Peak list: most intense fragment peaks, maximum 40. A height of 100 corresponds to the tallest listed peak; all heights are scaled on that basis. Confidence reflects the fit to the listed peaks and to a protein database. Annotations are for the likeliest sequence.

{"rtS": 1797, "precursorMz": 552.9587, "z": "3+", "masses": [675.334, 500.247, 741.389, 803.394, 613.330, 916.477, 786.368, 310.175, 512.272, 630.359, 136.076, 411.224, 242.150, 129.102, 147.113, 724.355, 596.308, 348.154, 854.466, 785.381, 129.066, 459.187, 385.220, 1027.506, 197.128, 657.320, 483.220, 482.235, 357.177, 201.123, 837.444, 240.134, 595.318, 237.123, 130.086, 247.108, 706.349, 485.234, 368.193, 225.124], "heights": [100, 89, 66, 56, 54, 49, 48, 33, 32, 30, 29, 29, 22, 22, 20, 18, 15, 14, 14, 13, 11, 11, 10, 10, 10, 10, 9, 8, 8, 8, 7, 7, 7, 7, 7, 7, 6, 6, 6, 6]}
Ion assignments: 147.113 [y1 +K], 310.175 [y2 +Y], 411.224 [y3 +T], 512.272 [y4 +T], 675.334 [y5 +Y], 803.394 [y6 +Q], 916.477 [y7 +L], 385.220 [b3 +KQQ], 500.247 [b4 +D], 613.330 [b5 +L], 741.389 [b6 +Q], 854.466 [b7 +L], 129.102 [y1-H2O], 130.086 [y1-NH3], 657.320 [y5-H2O], 785.381 [y6-H2O], 786.368 [y6-NH3], 1027.506 [y8-NH3], 240.134 [b2-NH3], 368.193 [b3-NH3], 482.235 [b4-H2O], 483.220 [b4-NH3], 595.318 [b5-H2O], 596.308 [b5-NH3], 837.444 [b7-NH3], 242.150 [int(LQ)], 357.177 [int(QDL)], 485.234 [int(QQDL)], 136.076 [Imm-Y]
Possible peptides:
1. KQQDLQLQYTTYK (99%)
Modifications: none; Bond coverage: 10 of 12; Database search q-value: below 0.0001; Protein: Prefoldin subunit 2 (SMACR_04864, A0A8S9A147); Protein's organism: Sordaria macrospora; Measured neutral mass: 1655.854 Da

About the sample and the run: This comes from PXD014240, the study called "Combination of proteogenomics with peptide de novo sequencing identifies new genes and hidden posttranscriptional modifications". The sample was prepared from Sordaria macrospora. Recorded for this sample: strain: R19027 (wild type); genotype: wild type; genome: PRJNA391581; material: mycelium; time: 7 days; medium: BMM liquid medium; method: trypsin digestion, pH 8. Peptides were produced with trypsin as the protease.